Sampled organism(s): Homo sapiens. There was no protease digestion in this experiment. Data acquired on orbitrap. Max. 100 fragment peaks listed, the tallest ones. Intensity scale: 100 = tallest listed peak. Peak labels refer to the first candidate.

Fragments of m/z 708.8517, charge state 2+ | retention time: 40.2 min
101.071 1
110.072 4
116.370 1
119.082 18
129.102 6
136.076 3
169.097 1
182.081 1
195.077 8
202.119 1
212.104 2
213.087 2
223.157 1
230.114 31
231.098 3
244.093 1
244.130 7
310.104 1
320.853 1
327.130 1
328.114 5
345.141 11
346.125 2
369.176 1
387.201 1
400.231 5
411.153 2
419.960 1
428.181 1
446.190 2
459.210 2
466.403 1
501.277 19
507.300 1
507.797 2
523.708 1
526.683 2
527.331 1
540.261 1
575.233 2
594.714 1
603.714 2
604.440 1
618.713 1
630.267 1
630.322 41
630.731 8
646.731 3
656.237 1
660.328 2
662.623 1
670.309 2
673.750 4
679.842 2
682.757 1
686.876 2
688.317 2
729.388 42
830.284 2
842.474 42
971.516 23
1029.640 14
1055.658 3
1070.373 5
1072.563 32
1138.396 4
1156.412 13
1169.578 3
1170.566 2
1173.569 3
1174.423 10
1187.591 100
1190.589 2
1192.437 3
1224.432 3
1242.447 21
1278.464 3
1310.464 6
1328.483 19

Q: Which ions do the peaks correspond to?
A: 244.130 (y3 +PAG) | 400.231 (y4 +R) | 501.277 (y5 +T) | 630.322 (y6 +E) | 729.388 (y7 +V) | 842.474 (y8 +L) | 971.516 (y9 +E) | 1072.563 (y10 +T) | 1187.591 (y11 +D) | 230.114 (b2 +TQ) | 345.141 (b3 +D) | 446.190 (b4 +T) | 575.233 (b5 +E) | 688.317 (b6 +L) | 1173.569 (b10) | 1169.578 (y11-H2O) | 1170.566 (y11-NH3) | 212.104 (b2-H2O) | 213.087 (b2-NH3) | 327.130 (b3-H2O) | 328.114 (b3-NH3) | 428.181 (b4-H2O) | 670.309 (b6-H2O) | 202.119 (a2) | 169.097 (internal PA) | 231.098 (internal TE) | 244.093 (internal QD) | 346.125 (internal DTE) | 387.201 (internal ETR) | 459.210 (internal DTEL) | 101.071 (immonium Q)

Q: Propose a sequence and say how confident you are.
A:
  TQDTELVETRPAG, probability 99%